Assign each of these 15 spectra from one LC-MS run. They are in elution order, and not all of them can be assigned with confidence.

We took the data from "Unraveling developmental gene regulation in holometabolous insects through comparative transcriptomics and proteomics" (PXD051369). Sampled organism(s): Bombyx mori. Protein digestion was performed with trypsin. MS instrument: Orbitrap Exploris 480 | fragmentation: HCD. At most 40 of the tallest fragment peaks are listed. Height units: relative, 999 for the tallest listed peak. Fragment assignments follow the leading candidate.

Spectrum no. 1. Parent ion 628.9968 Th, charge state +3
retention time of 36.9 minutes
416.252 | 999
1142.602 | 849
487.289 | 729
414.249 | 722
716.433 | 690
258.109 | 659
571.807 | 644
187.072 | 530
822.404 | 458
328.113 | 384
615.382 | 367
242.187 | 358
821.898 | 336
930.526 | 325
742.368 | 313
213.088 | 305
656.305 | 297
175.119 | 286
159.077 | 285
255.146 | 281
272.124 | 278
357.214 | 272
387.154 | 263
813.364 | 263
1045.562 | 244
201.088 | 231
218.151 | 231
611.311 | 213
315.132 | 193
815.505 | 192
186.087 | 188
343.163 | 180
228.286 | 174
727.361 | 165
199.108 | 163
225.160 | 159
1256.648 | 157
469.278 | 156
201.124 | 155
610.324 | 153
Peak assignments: 159.077: int. DA-CO | 187.072: int. DA | 199.108: int. PT | 201.088: int. AE | 201.124: y2-NH3 | 213.088: int. PD | 218.151: y2 | 225.160: b2-NH3 | 242.187: b2 | 258.109: int. DAA | 272.124: int. AAE | 315.132: int. AEN | 328.113: int. PDD | 357.214: b3 | 387.154: int. DAAE | 416.252: y4 | 469.278: y5-H2O | 487.289: y5 | 571.807: y11(2+) | 610.324: b6-H2O | 611.311: b6-NH3 | 615.382: y6 | 716.433: y7 | 742.368: b7 | 815.505: y8 | 821.898: y16(2+) | 822.404: b8-NH3 | 930.526: y9 | 1045.562: y10 | 1142.602: y11 | 1256.648: y12
Proposed peptide: LKDAAENPDDVTKAPTAK selected as M+1 - very strong, 99%
Explained intensity: 82%
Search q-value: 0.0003
Source protein: 60S ribosomal protein L13 (RpL13, Q5UAS6)
Position in protein: 197-214

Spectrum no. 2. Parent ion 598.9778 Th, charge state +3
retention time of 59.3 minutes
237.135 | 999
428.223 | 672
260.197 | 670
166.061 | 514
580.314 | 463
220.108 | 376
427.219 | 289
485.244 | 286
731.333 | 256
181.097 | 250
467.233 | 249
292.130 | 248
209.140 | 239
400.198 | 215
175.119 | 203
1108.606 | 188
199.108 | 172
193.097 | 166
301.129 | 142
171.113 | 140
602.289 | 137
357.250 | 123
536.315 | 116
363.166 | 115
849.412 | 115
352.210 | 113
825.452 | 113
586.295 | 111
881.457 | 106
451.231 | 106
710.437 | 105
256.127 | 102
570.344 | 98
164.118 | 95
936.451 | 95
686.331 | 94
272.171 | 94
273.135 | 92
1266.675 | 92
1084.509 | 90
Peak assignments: 209.140: a2 | 237.135: b2 | 256.127: int. ASP | 260.197: y2 | 363.166: int. YQA | 400.198: b3 | 451.231: int. VDHV | 485.244: b9(2+) | 602.289: b11-H2O(2+) | 686.331: b6 | 825.452: y7 | 1084.509: b10 | 1108.606: y10 | 1266.675: y12
Proposed peptide: VHYQASPSVDHVVDLK selected as M+1 - strong, 90%
Explained intensity: 39%
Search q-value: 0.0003
Source protein: Ig-like domain-containing protein (A0A8R2LZ63)
Position in protein: 112-127

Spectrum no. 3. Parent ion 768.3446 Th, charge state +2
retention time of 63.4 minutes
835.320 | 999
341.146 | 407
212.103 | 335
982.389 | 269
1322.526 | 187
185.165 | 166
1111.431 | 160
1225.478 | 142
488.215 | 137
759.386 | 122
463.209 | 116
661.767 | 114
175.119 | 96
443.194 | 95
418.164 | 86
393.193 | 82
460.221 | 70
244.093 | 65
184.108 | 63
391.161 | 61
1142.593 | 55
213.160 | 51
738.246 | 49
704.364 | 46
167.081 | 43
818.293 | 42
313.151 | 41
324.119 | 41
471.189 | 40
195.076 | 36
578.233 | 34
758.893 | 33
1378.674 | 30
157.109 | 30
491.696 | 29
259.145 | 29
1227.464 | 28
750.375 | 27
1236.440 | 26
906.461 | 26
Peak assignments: 157.109: y1-H2O | 175.119: y1 | 184.108: int. PN-CO | 185.165: a2 | 212.103: int. PN | 213.160: b2 | 244.093: int. NE | 341.146: int. PNE | 391.161: int. NEF | 418.164: y6(2+) | 463.209: y3 | 488.215: int. PNEF | 491.696: y7(2+) | 578.233: y4 | 661.767: y10(2+) | 818.293: y6-NH3 | 835.320: y6 | 982.389: y7 | 1111.431: y8 | 1225.478: y9 | 1322.526: y10
Proposed peptide: VLPNEFPC(cam)DC(cam)QR selected as M+1 - very strong, 99%
Explained intensity: 80%
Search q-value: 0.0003
Source protein: Cuticle protein (101737341, A0A8R2APN8)
Position in protein: 120-131

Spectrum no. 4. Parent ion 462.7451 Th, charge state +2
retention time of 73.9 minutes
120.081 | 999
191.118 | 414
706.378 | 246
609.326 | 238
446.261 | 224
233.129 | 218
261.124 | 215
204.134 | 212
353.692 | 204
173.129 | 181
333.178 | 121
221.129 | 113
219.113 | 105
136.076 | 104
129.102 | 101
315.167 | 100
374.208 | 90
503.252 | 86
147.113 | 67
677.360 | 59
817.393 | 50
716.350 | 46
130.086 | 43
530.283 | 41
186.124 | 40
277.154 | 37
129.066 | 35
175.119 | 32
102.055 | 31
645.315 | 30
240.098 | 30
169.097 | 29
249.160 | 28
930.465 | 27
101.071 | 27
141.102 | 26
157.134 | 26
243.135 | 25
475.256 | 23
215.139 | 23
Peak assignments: 102.055: imm. E | 120.081: imm. F | 129.102: y1-H2O | 130.086: y1-NH3 | 136.076: imm. Y | 141.102: int. AP-CO | 147.113: y1 | 169.097: int. AP | 186.124: y2-H2O | 191.118: a2 | 204.134: y2 | 215.139: int. LE-CO | 219.113: b2 | 233.129: int. PY-CO | 243.135: int. LE | 249.160: int. YL-CO | 261.124: int. PY | 277.154: int. YL | 315.167: y3-H2O | 333.178: y3 | 353.692: y6(2+) | 374.208: int. PYL | 446.261: y4 | 503.252: int. PYLE | 609.326: y5 | 706.378: y6
Proposed peptide: FAPYLEGK - very strong, 99%
Explained intensity: 85%
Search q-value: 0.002

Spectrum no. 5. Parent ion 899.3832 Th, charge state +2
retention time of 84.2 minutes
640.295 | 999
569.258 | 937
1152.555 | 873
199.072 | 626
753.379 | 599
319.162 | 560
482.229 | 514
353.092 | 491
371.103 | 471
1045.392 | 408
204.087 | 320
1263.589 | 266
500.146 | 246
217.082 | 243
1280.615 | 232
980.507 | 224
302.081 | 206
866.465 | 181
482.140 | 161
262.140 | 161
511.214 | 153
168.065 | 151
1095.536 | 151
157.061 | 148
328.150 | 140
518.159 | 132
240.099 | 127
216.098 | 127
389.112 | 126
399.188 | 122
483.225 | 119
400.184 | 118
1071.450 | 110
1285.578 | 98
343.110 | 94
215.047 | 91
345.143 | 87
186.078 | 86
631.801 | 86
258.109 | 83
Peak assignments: 199.072: int. SE-H2O | 215.047: b2 | 217.082: int. SE | 240.099: int. EQ-H2O | 258.109: int. EQ | 262.140: y2 | 302.081: b3 | 319.162: y3 | 345.143: int. SEQ | 371.103: b4-H2O | 389.112: b4 | 400.184: int. GDNL | 482.229: y4 | 500.146: b5-H2O | 518.159: b5 | 569.258: y5 | 631.801: y12-H2O(2+) | 640.295: y6 | 753.379: y7 | 866.465: y8 | 980.507: y9 | 1045.392: b10 | 1095.536: y10 | 1152.555: y11 | 1263.589: y12-NH3 | 1280.615: y12
Proposed peptide: C(pyrocam)ASSEQGDNLLASYGDK - moderate, 75%

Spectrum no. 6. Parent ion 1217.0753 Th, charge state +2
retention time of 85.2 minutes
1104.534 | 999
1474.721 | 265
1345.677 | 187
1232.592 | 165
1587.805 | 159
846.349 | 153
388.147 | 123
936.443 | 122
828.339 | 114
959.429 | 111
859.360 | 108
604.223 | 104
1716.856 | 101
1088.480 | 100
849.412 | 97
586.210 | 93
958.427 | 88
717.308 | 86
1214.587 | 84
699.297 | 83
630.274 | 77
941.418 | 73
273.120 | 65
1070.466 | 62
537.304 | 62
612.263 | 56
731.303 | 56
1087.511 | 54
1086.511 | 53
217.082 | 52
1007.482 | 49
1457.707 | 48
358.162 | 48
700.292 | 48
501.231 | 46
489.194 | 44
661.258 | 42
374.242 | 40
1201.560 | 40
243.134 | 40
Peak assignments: 217.082: b2 | 243.134: int. LE | 273.120: int. SGQ | 358.162: int. DLE | 374.242: y3 | 388.147: int. SGQD | 489.194: b5 | 537.304: y4 | 586.210: b6-H2O | 604.223: b6 | 699.297: b7-H2O | 717.308: b7 | 828.339: b8-H2O | 846.349: b8 | 849.412: y8 | 936.443: y9 | 941.418: b9-H2O | 959.429: b9 | 1007.482: y10 | 1070.466: b10-H2O | 1087.511: y11-NH3 | 1088.480: b10 | 1104.534: y11 | 1201.560: b11 | 1214.587: y12-H2O | 1232.592: y12 | 1345.677: y13 | 1457.707: y14-NH3 | 1474.721: y14 | 1587.805: y15 | 1716.856: y16
Proposed peptide: SESGQDLEIEIQPASGD(-h2o)SAYQVK - weak, 50%; alternatively SESGQDLEIEIQPASGDS(-h2o)AYQVK - very weak, 35%

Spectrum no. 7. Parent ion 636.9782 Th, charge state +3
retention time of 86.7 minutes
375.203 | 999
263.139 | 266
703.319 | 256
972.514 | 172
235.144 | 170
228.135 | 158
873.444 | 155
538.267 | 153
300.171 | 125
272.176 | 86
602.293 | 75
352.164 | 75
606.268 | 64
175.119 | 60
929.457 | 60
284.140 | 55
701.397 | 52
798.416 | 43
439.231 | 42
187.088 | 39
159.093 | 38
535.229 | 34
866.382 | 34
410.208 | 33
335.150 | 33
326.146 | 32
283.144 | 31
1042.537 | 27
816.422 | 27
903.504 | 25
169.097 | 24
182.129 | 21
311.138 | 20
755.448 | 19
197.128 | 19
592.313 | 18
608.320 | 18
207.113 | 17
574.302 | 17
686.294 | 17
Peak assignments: 175.119: y1 | 326.146: b3 | 335.150: y2 | 352.164: y6(2+) | 439.231: b4 | 535.229: y4 | 574.302: a5 | 602.293: b5 | 606.268: y5 | 686.294: y6-NH3 | 703.319: y6 | 798.416: b7 | 866.382: y7 | 929.457: b8 | 1042.537: b9
Proposed peptide: TSHLYPVMLYPAAEC(cam)R selected as M+1 - very strong, 99%
Explained intensity: 24%
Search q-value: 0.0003

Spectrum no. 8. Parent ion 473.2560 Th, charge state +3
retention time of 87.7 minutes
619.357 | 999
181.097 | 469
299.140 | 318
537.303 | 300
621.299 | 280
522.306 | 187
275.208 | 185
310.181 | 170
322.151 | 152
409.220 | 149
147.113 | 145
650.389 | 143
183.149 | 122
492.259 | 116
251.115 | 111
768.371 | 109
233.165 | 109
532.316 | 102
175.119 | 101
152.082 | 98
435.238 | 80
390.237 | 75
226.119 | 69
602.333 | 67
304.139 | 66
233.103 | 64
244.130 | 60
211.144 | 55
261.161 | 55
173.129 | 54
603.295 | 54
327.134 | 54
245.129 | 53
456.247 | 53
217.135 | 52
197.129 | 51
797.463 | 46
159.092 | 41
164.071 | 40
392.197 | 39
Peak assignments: 147.113: y1 | 152.082: a1 | 233.103: b2-H2O | 251.115: b2 | 275.208: y2 | 304.139: b3-H2O | 322.151: b3 | 390.237: y3 | 435.238: b4 | 492.259: b5 | 537.303: y4 | 603.295: b6-H2O | 621.299: b6 | 650.389: y5 | 768.371: b7 | 797.463: y6
Proposed peptide: (ac)-HAALGEFIFDKK - strong, 85%
Explained intensity: 37%
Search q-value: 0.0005

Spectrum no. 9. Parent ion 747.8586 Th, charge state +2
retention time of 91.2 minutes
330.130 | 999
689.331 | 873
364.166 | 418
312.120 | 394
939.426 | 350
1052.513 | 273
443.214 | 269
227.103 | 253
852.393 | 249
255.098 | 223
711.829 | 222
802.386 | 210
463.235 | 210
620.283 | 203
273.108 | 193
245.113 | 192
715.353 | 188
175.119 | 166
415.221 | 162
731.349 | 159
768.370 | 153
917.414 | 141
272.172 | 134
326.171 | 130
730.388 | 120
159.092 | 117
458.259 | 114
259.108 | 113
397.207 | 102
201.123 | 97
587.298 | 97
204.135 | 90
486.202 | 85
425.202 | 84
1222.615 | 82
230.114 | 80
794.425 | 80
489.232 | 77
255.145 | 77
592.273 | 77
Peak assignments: 201.123: int. LS | 204.135: y2 | 227.103: int. PE | 245.113: a2 | 255.098: b2-H2O | 273.108: b2 | 312.120: b3-H2O | 326.171: int. PEV | 330.130: b3 | 364.166: y3 | 415.221: a4 | 425.202: b4-H2O | 443.214: b4 | 463.235: y4 | 486.202: int. PEVC(cam) | 489.232: int. YPEV | 592.273: y5 | 689.331: y6 | 852.393: y7 | 939.426: y8 | 1052.513: y9 | 1222.615: y11
Proposed peptide: (ac)-TEGLLSYPEVC(cam)GK - moderate, 80%

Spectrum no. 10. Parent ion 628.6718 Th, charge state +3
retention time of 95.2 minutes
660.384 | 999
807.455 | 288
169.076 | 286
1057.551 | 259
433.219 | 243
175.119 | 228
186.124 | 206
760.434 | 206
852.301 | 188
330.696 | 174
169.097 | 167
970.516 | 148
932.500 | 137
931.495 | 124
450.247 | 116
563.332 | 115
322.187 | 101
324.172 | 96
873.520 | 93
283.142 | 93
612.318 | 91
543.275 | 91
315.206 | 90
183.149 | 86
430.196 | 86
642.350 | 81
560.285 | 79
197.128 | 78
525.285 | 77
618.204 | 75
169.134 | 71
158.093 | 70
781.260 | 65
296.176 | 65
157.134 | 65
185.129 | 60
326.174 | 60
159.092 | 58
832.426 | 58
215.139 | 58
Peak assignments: 158.093: y1-NH3 | 175.119: y1 | 186.124: int. GK | 283.142: b3-H2O | 322.187: y2 | 330.696: y5(2+) | 430.196: b4 | 433.219: y3-NH3 | 450.247: y3 | 543.275: b5 | 563.332: y4 | 642.350: b6 | 660.384: y5 | 807.455: y6 | 970.516: y7 | 1057.551: y8
Proposed peptide: DGKEIVK(cam)SYFPIQFR - strong, 90%
Explained intensity: 58%
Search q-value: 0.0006

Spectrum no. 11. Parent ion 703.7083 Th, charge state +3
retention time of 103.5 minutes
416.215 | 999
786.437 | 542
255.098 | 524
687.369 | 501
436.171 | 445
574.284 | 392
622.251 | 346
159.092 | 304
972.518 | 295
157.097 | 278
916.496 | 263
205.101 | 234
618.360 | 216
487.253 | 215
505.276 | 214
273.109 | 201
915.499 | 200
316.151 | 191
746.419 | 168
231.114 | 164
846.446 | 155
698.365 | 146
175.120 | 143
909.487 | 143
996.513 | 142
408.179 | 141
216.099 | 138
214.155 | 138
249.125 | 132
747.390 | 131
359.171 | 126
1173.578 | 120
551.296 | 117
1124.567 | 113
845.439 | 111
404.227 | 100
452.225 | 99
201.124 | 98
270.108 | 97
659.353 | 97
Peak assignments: 175.120: y1 | 201.124: b2 | 316.151: b3 | 404.227: y4 | 505.276: y5 | 618.360: y6 | 746.419: y7 | 747.390: y13(2+) | 909.487: y8 | 996.513: y9 | 1124.567: y10
Proposed peptide: LSDLVSQLQQSYQLTTAGR selected as M+1 - very strong, 99%
Explained intensity: 18%
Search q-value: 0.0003

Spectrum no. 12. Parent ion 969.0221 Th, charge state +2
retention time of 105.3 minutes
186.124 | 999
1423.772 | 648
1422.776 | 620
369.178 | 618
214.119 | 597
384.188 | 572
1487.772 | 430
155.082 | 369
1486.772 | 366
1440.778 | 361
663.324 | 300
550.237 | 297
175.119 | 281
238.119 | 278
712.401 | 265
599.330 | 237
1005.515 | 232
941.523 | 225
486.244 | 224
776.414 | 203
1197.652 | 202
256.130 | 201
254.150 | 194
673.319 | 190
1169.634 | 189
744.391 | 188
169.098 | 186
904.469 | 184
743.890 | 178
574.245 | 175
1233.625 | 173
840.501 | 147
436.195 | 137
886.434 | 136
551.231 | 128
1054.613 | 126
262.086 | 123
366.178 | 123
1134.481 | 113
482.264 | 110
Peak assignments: 238.119: b2-H2O | 256.130: b2 | 366.178: b3-H2O | 384.188: b3 | 599.330: y11(2+) | 1197.652: y11 | 1422.776: y14-H2O | 1423.772: y14-H2O isotope | 1440.778: y14
Proposed peptide: (ac)-VNQIGSVTESIDAHLLAK - very weak, 25%

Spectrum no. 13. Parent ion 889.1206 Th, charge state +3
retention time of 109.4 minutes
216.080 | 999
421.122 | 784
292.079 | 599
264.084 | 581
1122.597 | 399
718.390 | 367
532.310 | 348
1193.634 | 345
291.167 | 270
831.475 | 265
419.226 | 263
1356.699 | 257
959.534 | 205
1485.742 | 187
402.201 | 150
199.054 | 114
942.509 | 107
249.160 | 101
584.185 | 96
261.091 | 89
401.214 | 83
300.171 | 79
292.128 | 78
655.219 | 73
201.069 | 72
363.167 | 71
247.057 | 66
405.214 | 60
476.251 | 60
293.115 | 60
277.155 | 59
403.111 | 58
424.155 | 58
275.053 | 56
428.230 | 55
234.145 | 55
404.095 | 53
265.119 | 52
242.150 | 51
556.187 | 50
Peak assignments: no ion series assigned
Proposed peptide: none found

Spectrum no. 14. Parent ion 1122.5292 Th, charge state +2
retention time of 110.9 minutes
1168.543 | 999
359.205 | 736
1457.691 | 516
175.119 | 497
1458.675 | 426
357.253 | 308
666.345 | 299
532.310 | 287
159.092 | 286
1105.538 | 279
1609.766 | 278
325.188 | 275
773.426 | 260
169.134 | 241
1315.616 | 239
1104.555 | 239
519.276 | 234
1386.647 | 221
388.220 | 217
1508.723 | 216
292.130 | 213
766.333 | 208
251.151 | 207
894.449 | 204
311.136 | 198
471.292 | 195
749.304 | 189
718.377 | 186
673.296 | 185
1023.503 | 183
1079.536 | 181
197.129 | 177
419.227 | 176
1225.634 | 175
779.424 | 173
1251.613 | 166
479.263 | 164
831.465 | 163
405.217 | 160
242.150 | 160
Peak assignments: 159.092: imm. W | 175.119: y1 | 359.205: y3 | 673.296: b6 | 1168.543: y10 | 1251.613: b12-H2O | 1315.616: y11 | 1386.647: y12 | 1457.691: y13
Proposed peptide: DSGLNWIAAFPPHFTDDPSR selected as M+1 - strong, 90%
Explained intensity: 36%
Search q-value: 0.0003
Source protein: NAD(P)-binding domain-containing protein (A0A8R2R8H8)
Position in protein: 139-158

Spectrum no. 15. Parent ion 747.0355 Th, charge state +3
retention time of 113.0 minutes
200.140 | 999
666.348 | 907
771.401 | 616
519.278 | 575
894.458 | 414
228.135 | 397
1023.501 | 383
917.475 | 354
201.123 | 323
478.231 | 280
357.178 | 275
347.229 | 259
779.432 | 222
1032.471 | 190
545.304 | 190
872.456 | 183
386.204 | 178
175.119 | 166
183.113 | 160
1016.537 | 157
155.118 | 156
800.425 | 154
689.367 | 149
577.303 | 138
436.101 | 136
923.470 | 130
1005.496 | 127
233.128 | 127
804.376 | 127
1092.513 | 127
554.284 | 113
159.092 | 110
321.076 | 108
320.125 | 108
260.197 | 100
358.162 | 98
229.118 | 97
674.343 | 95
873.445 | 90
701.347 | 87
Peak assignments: 175.119: y1 | 386.204: y6(2+) | 545.304: y4 | 554.284: int. PLDLD | 674.343: y5 | 701.347: b6 | 771.401: y6 | 800.425: b7 | 872.456: y7 | 1032.471: y8 | 1092.513: b9
Proposed peptide: FPLDLDVYELC(cam)TPELQER selected as M+2 - very strong, 99%
Explained intensity: 22%
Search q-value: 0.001